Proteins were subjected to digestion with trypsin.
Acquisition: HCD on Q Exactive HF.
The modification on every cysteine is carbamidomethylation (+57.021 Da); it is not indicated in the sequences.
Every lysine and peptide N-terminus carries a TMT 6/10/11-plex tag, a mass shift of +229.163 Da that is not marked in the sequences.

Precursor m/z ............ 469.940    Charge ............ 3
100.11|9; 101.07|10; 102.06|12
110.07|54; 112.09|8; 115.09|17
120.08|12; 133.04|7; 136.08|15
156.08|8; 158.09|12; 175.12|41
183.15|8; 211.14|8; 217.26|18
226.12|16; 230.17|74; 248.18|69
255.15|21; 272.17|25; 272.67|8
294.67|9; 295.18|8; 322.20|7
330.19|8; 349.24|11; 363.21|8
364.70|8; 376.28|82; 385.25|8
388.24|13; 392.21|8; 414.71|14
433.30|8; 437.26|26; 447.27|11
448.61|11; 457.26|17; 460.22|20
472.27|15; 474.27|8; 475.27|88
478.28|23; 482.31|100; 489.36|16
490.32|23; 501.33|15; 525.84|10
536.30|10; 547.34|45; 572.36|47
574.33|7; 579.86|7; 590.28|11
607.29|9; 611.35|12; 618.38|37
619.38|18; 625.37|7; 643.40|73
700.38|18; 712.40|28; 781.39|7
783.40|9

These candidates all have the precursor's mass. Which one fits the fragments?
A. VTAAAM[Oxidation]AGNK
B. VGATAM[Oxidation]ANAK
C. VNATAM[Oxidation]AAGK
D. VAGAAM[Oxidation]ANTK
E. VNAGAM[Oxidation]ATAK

A fits best.

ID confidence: 99%
Fragment assignments:
intact tag	230.17
y_1	376.28
prec-CH4SO³⁺	448.61
y_2	490.32
b_3	501.33
y_3	547.34
b_4	572.36
y_4	618.38
b_5	643.40